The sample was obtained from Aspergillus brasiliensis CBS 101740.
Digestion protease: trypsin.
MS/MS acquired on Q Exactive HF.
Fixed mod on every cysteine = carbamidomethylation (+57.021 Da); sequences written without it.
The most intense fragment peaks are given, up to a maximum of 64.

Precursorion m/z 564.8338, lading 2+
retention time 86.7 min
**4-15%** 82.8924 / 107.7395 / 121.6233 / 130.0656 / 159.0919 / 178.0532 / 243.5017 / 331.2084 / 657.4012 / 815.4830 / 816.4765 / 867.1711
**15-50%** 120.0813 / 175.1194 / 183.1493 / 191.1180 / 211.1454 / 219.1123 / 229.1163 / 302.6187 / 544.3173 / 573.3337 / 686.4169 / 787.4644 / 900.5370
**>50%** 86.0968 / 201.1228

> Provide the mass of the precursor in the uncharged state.
1127.653 Da, where the mass equals 2 times (m/z − 1.00728).

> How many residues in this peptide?
Length: 10 residues.

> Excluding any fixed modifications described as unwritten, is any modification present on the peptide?
Modifications to report: none.

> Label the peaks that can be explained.
175.1194: y1 +R, 331.2084: y3 +GV, 573.3337: y5 +LE, 686.4169: y6 +L, 787.4644: y7 +T, 900.5370: y8 +L, 229.1163: b2 +DL, 201.1228: a2, 86.0968: imm L/I

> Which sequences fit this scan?
DLLTLLEGVR (0.99)